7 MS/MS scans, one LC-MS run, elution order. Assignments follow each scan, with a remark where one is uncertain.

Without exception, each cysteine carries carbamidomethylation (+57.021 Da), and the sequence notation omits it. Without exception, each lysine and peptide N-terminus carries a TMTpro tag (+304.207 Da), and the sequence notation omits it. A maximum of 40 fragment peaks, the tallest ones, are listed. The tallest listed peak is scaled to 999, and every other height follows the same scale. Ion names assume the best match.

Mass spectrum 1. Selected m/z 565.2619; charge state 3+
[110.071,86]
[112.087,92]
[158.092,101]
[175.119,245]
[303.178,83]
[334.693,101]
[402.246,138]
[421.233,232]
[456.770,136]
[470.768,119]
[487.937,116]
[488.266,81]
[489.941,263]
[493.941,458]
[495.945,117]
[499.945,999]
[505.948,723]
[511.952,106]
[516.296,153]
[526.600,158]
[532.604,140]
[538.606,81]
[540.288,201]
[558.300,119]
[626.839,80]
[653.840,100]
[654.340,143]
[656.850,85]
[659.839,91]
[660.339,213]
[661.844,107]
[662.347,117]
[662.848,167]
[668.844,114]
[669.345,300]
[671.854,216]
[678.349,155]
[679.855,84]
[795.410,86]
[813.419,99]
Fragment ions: 175.119 (y1 +R) | 303.178 (y3 +GA) | 402.246 (y4 +V) | 158.092 (y1-NH3) | 558.300 (y6-H3PO4) | 421.233 (b5-H3PO4++) | 470.768 (b6-H3PO4++) | 532.604 (parent-H3PO4+++) | 110.071 (imm H) | 112.087 (imm R-NH3)
Assignment: S[+79.9663]HRSSVSS[+79.9663]VGAR
How sure: less likely
Lower-ranked matches: SHRSS[+79.9663]VSS[+79.9663]VGAR, less likely; S[+79.9663]HRSSVS[+79.9663]SVGAR, less likely; SHRS[+79.9663]SVSS[+79.9663]VGAR, less likely
Neutral mass: 1692.764 Da

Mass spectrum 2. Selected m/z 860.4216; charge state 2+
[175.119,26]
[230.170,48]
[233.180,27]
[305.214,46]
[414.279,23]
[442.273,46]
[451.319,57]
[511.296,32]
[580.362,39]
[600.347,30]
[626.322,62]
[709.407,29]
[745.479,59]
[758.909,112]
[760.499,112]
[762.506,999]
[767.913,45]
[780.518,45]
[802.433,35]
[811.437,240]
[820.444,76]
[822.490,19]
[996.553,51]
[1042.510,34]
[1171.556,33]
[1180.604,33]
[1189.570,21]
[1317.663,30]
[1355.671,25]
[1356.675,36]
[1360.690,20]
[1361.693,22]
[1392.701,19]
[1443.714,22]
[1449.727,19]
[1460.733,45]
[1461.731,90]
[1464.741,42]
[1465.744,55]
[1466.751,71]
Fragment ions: 451.319 (y1 +K) | 580.362 (y2 +E) | 709.407 (y3 +E) | 822.490 (y4 +L) | 996.553 (y6 +SS) | 442.273 (b1 +H) | 1180.604 (y8-H3PO4) | 511.296 (b2-H3PO4) | 626.322 (b3-H3PO4) | 1042.510 (b7-H3PO4) | 1171.556 (b8-H3PO4) | 414.279 (a1) | 811.437 (parent-H3PO4++) | 305.214 (tag ion)
Assignment: HS[+79.9663]DSSLEEK
How sure: highly likely
Lower-ranked matches: none
PTMs: phosphorylation on S2
Neutral mass: 1718.829 Da
Order taken from the database: S2-D3

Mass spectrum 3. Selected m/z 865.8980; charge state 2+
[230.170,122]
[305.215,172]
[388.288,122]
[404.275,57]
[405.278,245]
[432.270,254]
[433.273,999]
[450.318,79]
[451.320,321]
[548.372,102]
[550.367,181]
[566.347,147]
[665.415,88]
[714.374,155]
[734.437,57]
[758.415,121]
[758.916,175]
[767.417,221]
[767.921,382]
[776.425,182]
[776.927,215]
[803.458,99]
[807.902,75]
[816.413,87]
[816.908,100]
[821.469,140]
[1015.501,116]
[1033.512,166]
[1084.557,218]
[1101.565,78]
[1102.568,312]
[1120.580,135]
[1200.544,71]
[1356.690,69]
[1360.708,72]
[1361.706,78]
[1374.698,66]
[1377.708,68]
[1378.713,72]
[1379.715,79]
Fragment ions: 451.320 (y1 +K) | 566.347 (y2 +D) | 665.415 (y3 +V) | 433.273 (b1 +Q) | 734.437 (y4-H3PO4) | 821.469 (y5-H3PO4) | 1200.544 (y8-H3PO4) | 714.374 (b4-H3PO4) | 405.278 (a1) | 816.908 (parent-H3PO4++) | 305.215 (tag ion)
Assignment: QPS[+79.9663]DSS[+79.9663]VDK
How sure: highly likely
Lower-ranked matches: QPS[+79.9663]DS[+79.9663]SVDK, less likely
PTMs: phosphorylation on S3 and phosphorylation on S6
Neutral mass: 1729.781 Da
Order taken from the database: P2-S6

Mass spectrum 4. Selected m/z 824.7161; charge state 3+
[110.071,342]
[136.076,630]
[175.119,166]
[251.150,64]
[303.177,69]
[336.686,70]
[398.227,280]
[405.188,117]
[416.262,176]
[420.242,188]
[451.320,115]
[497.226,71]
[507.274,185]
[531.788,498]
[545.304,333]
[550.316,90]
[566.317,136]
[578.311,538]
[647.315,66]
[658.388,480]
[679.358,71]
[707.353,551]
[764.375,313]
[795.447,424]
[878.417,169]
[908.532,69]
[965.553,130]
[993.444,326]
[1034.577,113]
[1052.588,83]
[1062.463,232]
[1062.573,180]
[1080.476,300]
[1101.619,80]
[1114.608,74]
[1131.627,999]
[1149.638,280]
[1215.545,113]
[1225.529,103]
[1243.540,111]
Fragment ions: 175.119 (y1 +R) | 303.177 (y2 +Q) | 416.262 (y3 +L) | 545.304 (y4 +E) | 658.388 (y5 +L) | 795.447 (y6 +H) | 398.227 (y6++) | 908.532 (y7 +I) | 965.553 (y8 +G) | 420.242 (b1 +D) | 507.274 (b2 +S) | 578.311 (b3 +A) | 707.353 (b4 +E) | 764.375 (b5 +G) | 878.417 (b6 +N) | 993.444 (b7 +D) | 1080.476 (b8 +S) | 1243.540 (b9 +Y) | 1034.577 (y9-H3PO4) | 1131.627 (y10-H3PO4) | 566.317 (y10-H3PO4++) | 1062.463 (b8-H2O) | 1225.529 (b9-H2O) | 550.316 (a3) | 679.358 (a4) | 1215.545 (a9) | 251.150 (IH internal) | 110.071 (imm H) | 136.076 (imm Y)
Assignment: DSAEGNDSYPS[+79.9663]GIHLELQR
How sure: almost certain
Lower-ranked matches: none
PTMs: phosphorylation on S11
Neutral mass: 2471.126 Da
Order taken from the database: P10-S11

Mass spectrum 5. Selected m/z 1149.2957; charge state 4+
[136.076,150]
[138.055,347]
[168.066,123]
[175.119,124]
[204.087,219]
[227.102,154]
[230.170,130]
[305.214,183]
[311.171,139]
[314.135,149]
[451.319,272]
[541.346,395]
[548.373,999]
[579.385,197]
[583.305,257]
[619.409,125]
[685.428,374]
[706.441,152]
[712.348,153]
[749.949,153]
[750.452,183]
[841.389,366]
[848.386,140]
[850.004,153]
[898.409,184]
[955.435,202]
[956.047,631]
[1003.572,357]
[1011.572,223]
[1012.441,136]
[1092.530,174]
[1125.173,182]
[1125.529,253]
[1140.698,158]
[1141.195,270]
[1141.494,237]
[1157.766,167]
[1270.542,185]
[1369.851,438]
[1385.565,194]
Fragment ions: 175.119 (y1 +R) | 541.346 (y5) | 1157.766 (y8 +AIK) | 579.385 (y8++) | 1369.851 (y10 +PD) | 685.428 (y10++) | 749.949 (y11++ +E) | 850.004 (y13++ +TV) | 956.047 (y15++ +PD) | 583.305 (b2 +YD) | 712.348 (b3 +E) | 841.389 (b4 +E) | 898.409 (b5 +G) | 955.435 (b6 +G) | 1012.441 (b7 +G) | 1141.494 (b8 +E) | 1270.542 (b9 +E) | 1385.565 (b10 +D) | 1011.572 (y16-NH3++) | 227.102 (EP internal) | 314.135 (PDT internal) | 136.076 (imm Y) | 305.214 (tag ion) | 750.452 (y11++ iso1)
Assignment: YDEEGGGEEDQDYDLS[+79.9663]QLQQPDTVEPDAIKPVGIR
How sure: about even
Lower-ranked matches: YDEEGGGEEDQDY[+79.9663]DLSQLQQPDTVEPDAIKPVGIR, less likely
Neutral mass: 4593.154 Da

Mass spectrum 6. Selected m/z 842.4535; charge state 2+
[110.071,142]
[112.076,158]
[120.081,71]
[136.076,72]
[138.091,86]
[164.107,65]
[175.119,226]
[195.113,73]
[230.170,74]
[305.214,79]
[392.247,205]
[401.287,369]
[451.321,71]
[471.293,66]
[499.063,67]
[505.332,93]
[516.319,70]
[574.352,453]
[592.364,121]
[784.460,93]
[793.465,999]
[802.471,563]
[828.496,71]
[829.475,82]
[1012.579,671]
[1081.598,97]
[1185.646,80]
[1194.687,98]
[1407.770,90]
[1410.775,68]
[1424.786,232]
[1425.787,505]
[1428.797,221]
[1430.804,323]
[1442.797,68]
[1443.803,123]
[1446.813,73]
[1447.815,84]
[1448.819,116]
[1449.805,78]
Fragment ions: 175.119 (y1 +R) | 401.287 (y3 +LL) | 516.319 (y4 +D) | 828.496 (y7 +ALQ) | 1012.579 (y9 +PS) | 392.247 (b1 +S) | 505.332 (b2 +I) | 1081.598 (y10-H3PO4) | 1194.687 (y11-H3PO4) | 574.352 (b3-H3PO4) | 829.475 (b6-H3PO4) | 1185.646 (b9-H3PO4) | 793.465 (parent-H3PO4++) | 305.214 (tag ion)
Assignment: SIS[+79.9663]PSALQDLLR
How sure: highly likely
Lower-ranked matches: SISPS[+79.9663]ALQDLLR, less likely
PTMs: phosphorylation on S3
Neutral mass: 1682.892 Da
Order taken from the database: P4-S5, A6-Q8

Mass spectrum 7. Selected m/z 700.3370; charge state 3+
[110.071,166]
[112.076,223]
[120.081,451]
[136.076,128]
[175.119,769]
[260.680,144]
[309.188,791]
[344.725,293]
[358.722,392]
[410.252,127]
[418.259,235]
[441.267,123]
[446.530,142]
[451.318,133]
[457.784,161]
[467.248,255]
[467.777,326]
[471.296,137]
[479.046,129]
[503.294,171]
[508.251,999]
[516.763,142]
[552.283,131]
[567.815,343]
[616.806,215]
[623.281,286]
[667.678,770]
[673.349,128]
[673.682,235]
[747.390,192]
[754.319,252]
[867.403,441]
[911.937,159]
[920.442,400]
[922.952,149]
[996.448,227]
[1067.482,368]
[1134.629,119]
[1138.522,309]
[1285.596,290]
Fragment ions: 175.119 (y1 +R) | 508.251 (y4 +AFD) | 623.281 (y5 +D) | 754.319 (y6 +M) | 867.403 (y7 +I) | 996.448 (y8 +E) | 1067.482 (y9 +A) | 1138.522 (y10 +A) | 1285.596 (y11 +F) | 516.763 (b6++) | 552.283 (b7++ +A) | 616.806 (b8++ +E) | 673.349 (b9++ +I) | 309.188 (b3-H3PO4++) | 358.722 (b4-H3PO4++) | 467.777 (b6-H3PO4++) | 503.294 (b7-H3PO4++) | 1134.629 (b8-H3PO4) | 567.815 (b8-H3PO4++) | 747.390 (b11-H3PO4++) | 667.678 (parent-H3PO4+++) | 120.081 (imm F)
Assignment: RSS[+79.9663]VFAAEIMDAFDR
How sure: more likely than not
Lower-ranked matches: RS[+79.9663]SVFAAEIMDAFDR, less likely
Neutral mass: 2097.989 Da

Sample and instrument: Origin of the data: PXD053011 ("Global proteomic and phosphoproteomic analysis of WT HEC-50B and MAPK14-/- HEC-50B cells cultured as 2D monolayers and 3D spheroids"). Taxon: Homo sapiens. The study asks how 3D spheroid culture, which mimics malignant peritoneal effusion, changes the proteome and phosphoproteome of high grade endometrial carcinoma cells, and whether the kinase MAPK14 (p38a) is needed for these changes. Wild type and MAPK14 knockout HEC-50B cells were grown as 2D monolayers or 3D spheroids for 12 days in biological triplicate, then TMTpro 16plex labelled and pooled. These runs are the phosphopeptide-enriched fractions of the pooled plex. The sample: strain: HEC-50B; material: cells; time: 12 days culture; extract: phosphopeptides (Fe-NTA enrichment); mixed conditions: wild type and MAPK14 knockout, 2D monolayer and 3D spheroid; fraction: 4. Protease: trypsin. Instrument and fragmentation method: Orbitrap Exploris 480, HCD.